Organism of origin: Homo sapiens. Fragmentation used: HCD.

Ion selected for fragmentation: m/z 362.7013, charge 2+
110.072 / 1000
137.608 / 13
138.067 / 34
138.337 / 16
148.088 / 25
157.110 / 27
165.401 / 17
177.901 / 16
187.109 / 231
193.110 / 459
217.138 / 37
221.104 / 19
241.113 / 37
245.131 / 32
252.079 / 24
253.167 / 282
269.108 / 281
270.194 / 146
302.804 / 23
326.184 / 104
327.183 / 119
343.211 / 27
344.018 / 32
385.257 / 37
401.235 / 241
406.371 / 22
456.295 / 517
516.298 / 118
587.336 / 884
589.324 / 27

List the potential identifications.
HMLRPA
ID confidence: 0.95

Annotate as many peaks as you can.
187.109	y2
343.211	y3
456.295	y4
587.336	y5
269.108	b2
326.184	y3-NH3
241.113	a2
217.138	ML-CO internal
245.131	ML internal
270.194	LR internal
401.235	MLR internal
110.072	immonium H